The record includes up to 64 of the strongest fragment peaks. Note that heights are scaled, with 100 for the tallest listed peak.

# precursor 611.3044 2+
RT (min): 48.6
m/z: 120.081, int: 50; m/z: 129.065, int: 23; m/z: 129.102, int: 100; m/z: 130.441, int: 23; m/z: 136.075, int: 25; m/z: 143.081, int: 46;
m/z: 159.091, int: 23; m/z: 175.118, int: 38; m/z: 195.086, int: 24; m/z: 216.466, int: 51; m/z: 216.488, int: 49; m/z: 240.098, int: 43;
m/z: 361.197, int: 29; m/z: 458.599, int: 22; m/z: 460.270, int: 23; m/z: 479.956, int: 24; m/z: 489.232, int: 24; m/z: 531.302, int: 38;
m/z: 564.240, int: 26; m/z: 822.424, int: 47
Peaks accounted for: 120.08 = F immonium; 822.42 = y_7; 143.08 = b_2; 531.30 = y_4; 175.12 = y_1; 361.20 = y_2; 460.27 = y_3; 159.09 = W immonium
Sequence: AAEQGSFAVWR - secure
Monoisotopic mass: 1220.5938 Da
Intensity explained: 40%
Precursor neutral mass: 1220.594 Da
Order not shown by the fragments: E3-Q4, G5-F7

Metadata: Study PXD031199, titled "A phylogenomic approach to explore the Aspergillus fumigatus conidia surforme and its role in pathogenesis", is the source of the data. The sample: material: conidial surface peptides (trypsin shaving); medium: potato dextrose agar. Digestion enzyme: trypsin. Run on Q Exactive HF.